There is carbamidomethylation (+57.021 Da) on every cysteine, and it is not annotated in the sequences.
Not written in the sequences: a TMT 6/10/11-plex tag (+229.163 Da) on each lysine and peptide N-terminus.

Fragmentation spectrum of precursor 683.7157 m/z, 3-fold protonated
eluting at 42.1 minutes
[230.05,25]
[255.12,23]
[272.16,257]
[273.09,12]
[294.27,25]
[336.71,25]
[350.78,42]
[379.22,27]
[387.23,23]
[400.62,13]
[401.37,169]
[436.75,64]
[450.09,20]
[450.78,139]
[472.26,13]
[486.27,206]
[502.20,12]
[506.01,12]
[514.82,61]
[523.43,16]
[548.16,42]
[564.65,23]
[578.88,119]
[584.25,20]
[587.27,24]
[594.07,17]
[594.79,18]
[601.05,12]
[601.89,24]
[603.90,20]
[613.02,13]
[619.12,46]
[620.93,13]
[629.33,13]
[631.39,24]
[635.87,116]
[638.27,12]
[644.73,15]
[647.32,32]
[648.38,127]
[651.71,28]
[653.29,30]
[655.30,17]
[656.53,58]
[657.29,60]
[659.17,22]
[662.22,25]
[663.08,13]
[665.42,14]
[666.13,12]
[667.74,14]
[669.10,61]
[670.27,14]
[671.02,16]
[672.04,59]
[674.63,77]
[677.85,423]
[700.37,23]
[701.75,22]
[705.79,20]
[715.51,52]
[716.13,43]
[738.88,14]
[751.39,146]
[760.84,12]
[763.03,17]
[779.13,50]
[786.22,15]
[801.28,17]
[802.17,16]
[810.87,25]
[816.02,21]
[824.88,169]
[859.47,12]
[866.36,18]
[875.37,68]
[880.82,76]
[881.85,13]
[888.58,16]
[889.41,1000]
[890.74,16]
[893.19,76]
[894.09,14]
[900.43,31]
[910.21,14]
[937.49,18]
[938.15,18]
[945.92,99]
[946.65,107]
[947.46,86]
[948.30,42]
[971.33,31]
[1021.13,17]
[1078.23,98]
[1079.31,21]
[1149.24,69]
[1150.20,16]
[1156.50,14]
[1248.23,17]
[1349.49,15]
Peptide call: KITVAGQNCAFEPR
Certainty: 99%
Lower-ranked matches: none
Modified residues: only the fixed ones
Theoretical neutral mass: 2048.1243 Da
Precursor mass error: +0.5 ppm
Intensity explained: 62%
Bonds covered: 12 of 13
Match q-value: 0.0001
Organism: Mus musculus
Observed mass: 2048.125 Da
Order not shown by the fragments: P13-R14
Assignments: 889.41 (b12^2) | 677.85 (precursor-H2O^3) | 272.16 (y2) | 486.27 (b5^2) | 401.37 (b3^2) | 824.88 (b11^2) | 751.39 (b10^2) | 450.78 (b4^2) | 578.88 (b7^2) | 635.87 (b8^2) | 1078.23 (y9) | 893.19 (y7) | 1149.24 (y10) | 514.82 (b6^2) | 779.13 (y6) | 619.12 (y5) | 548.16 (y4) | 350.78 (b2^2) | 971.33 (b5) | 900.43 (b4) | 294.27 (b1^2) | 587.27 (b1) | 700.37 (b2) | 1079.31 (y9 iso1) | 1150.20 (y10 iso1) | 894.09 (y7 iso1)

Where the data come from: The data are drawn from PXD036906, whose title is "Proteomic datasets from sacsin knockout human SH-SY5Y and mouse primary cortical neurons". Sample source (organism): Mus musculus. The proteins underwent trypsin digestion. Acquired with CID fragmentation. Fragment tolerance: 0.5 m/z.